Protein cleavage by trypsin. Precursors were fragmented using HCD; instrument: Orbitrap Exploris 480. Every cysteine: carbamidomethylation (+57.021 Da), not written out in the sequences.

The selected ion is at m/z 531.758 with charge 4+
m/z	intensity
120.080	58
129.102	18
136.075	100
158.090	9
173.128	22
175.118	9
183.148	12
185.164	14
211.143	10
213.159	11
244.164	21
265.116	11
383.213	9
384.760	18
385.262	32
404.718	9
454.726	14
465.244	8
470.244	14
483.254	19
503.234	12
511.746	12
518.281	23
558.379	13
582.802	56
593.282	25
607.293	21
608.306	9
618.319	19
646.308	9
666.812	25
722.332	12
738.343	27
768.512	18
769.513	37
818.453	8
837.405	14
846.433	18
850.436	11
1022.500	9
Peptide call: AGTVTAYQFYNAVMHSHAR
Assignment confidence: 0.99
Lower-ranked matches: none
Monoisotopic mass: 2123.0007 Da; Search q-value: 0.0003; Neutral mass: 2123.003 Da; Order taken from the database: A1-Q8, H17-A18
What each peak is:
120.08: F immonium
136.08: Y immonium
158.09: y1-NH3
175.12: y1
383.21: y3
454.73: y8++
470.24: y4
483.25: b6-H2O
503.23: y9-NH3++
511.75: y9++
593.28: y10++
607.29: y5
646.31: b7-H2O
666.81: y11++
722.33: y12-NH3++
738.34: y6
837.41: y7
1022.50: y9